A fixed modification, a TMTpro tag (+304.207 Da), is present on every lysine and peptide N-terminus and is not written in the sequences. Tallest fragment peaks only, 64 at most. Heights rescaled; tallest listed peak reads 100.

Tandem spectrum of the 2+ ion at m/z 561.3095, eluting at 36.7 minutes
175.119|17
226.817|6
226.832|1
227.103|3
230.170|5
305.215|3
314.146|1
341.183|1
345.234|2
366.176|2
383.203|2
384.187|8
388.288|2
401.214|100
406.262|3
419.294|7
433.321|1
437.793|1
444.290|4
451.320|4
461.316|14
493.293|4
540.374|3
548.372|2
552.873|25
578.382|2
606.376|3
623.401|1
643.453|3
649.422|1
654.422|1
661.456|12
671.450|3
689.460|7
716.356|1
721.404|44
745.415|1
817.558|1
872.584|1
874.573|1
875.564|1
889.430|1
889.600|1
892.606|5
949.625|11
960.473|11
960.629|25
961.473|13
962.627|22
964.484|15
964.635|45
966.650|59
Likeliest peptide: TSIDPER
Estimated confidence: 90%
Matched intensity: 36%
Bond coverage: 5 of 6
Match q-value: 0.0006
Species: Bdellovibrio bacteriovorus
Precursor neutral mass: 1120.604 Da
Residues the ladder does not order: P5-E6
Identified fragments:
mz,ion
175.119,y1
305.215,intact tag
383.203,y3-H2O
384.187,y3-NH3
401.214,y3
406.262,b1
493.293,b2
578.382,a3
606.376,b3
716.356,y6
721.404,b4

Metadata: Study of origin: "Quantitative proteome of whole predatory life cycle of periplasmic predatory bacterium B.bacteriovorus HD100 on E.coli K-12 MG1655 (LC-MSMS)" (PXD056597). Source species: Bdellovibrio bacteriovorus HD100. Conditions of this sample: strain: HD100 and K-12 MG1655; material: cell pellet; genotype: wild type; medium: Ca/HEPES buffer. Enzyme: trypsin. Spectra were acquired on Orbitrap Fusion Lumos.